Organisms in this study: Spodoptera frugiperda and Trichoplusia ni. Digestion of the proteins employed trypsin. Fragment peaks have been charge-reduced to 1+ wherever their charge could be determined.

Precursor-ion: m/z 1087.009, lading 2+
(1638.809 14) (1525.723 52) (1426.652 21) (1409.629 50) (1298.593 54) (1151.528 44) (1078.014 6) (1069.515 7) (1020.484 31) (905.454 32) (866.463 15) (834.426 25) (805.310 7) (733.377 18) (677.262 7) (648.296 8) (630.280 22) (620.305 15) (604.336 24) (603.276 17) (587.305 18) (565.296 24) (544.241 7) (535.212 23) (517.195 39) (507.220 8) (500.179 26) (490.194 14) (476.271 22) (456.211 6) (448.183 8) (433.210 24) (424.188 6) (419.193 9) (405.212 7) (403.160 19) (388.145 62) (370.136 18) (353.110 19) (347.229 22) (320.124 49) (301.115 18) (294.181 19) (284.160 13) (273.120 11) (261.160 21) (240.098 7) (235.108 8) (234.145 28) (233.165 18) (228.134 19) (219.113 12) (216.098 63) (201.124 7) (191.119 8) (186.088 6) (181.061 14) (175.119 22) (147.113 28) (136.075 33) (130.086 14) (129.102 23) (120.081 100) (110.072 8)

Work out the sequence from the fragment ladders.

A precursor at m/z 1087.009 with charge 2+ means a neutral mass of 2172.003 Da.

y fragments, read from the C-terminus, starting with one water and one proton (19.018):
y1 147.113: +128.095 = K
y2 234.145: +87.032 = S
y3 347.229: +113.084 = L/I
y4 476.271: +129.042 = E
y5 604.336: +128.065 = Q
y6 733.377: +129.041 = E
y7 834.426: +101.049 = T
y8 905.454: +71.028 = A
y9 1020.484: +115.030 = D
y10 1151.528: +131.044 = M
y11 1298.593: +147.065 = F
y12 1426.652: +128.059 = Q
y13 1525.723: +99.071 = V
y14 1638.809: +113.086 = L/I
Gap between the last y ion and the whole peptide (MH+): 534.20 = a gap, not read here

For the b series, read from the N-terminus and start from a proton (1.007):
b2 216.098: +215.091 = a gap that fits N + T, or Q + S (order open)
b3 273.120: +57.022 = G
b4 388.145: +115.025 = D
b5 535.212: +147.067 = F
b6 648.296: +113.084 = L/I

From these steps alone: <gap 215.091>GDFLVQFMDATEQELSK. I and L are not distinguished.

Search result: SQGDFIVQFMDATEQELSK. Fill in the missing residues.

- SQ: calculated 215.091, observed 215.091
Peptide mass: 2172.004 Da (calculated).

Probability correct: 0.99
Identified fragments:
imm. F	120.081
y1-H2O	129.102
y1-NH3	130.086
y1	147.113
internal-QG	186.088
internal-LS	201.124
b2	216.098
internal-VQ	228.134
internal-FI-CO	233.165
y2	234.145
internal-FI	261.160
b3	273.120
internal-QGD	301.115
internal-GDF	320.124
y3	347.229
b4-H2O	370.136
b4	388.145
internal-GDFI	433.210
internal-QGDF	448.183
y4	476.271
a5	507.220
b5-H2O	517.195
b5	535.212
y5-NH3	587.305
y5	604.336
a6	620.305
b6-H2O	630.280
b6	648.296
y6	733.377
y7	834.426
y8	905.454
y9	1020.484
precursor-H2O++	1078.014
y10	1151.528
y11	1298.593
y12-NH3	1409.629
y12	1426.652
y13	1525.723
y14	1638.809